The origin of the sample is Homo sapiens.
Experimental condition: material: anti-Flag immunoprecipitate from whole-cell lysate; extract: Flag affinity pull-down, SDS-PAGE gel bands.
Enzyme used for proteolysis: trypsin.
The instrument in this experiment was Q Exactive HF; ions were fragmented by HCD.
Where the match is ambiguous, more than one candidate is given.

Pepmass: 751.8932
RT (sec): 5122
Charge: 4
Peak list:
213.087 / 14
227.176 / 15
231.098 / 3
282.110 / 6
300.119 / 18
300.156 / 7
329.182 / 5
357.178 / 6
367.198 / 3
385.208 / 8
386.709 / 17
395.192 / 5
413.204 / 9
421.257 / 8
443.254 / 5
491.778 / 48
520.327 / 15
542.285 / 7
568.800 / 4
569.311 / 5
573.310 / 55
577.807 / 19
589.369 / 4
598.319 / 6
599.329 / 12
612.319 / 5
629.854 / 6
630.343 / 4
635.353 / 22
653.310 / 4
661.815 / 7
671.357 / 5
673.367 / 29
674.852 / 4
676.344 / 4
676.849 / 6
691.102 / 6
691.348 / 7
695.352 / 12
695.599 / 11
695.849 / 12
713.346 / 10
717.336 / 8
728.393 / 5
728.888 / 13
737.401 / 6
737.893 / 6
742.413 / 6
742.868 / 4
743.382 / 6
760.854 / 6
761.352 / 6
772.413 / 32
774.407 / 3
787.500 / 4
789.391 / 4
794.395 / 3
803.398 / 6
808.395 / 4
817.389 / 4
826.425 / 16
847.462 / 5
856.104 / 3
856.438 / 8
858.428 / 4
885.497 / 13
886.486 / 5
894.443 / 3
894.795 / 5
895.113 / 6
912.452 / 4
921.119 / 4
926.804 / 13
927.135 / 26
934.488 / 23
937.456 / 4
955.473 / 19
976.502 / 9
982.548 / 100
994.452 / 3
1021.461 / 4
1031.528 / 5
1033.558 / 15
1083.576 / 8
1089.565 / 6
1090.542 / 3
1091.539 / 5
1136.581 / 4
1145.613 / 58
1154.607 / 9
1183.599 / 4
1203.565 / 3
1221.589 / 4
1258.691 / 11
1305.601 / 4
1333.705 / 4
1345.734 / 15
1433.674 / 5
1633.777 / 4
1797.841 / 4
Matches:
- LIPDSIGKDIEKAC(+47.98)QSIYPLHDVFVR [moderate]
Annotation: 213.087 = PD internal; 227.176 = b2; 282.110 = PDS-H2O internal; 300.119 = PDS internal; 329.182 = EKA internal; 386.709 = y6 2+; 413.204 = IPDS internal; 421.257 = y3; 443.254 = y7 2+; 491.778 = y8 2+; 520.327 = y4; 573.310 = y9 2+; 598.319 = PDSIGK internal; 629.854 = y10 2+; 635.353 = y5; 673.367 = y11 2+; 695.352 = y24 4+; 695.599 = y24 4+ M+1; 695.849 = y24 4+ M+2; 728.393 = y12-H2O 2+; 728.888 = y12-NH3 2+; 737.401 = y12 2+; 772.413 = y6; 856.104 = y22 3+; 856.438 = y22 3+ M+1; 885.497 = y7; 894.443 = y23 3+; 912.452 = y15 2+; 926.804 = y24 3+; 927.135 = y24 3+ M+1; 982.548 = y8; 1145.613 = y9; 1183.599 = y20 2+; 1258.691 = y10; 1345.734 = y11